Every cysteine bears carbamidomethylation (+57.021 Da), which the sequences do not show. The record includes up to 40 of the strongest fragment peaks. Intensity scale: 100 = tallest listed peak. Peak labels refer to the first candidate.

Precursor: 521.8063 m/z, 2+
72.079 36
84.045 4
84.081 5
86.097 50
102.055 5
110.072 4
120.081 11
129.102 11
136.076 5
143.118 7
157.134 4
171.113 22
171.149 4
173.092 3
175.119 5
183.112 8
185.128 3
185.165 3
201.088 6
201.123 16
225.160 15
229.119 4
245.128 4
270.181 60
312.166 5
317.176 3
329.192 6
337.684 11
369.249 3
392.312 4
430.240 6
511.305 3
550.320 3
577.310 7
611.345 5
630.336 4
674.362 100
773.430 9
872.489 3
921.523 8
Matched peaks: 175.12 y1; 329.19 y3; 430.24 y4; 577.31 y5; 674.36 y6; 337.68 y6 2+; 773.43 y7; 171.11 b2; 270.18 b3; 369.25 b4; 312.17 y3-NH3; 143.12 a2; 245.13 int. PF; 72.08 immonium V; 86.10 immonium L/I; 120.08 immonium F
ID: GLVVPFTPGR (0.99)
Modified residues: none
Formula: C49H79N13O12
Theoretical neutral mass: 1041.5971 Da
Mass error: +0.9 ppm
Matched intensity: 72%
Bonds covered: 7 of 9
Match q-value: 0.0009
Protein's organism: Sordaria macrospora
Peptide ends: one end was not made by the enzyme

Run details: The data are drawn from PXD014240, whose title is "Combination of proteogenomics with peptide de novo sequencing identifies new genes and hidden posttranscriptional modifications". The sample was sourced from Sordaria macrospora. Sample conditions: strain: R19027 (wild type); genotype: wild type; genome: PRJNA391581; material: mycelium; time: 7 days; medium: BMM liquid medium; method: trypsin digestion, pH 8. Proteolysis was carried out with trypsin.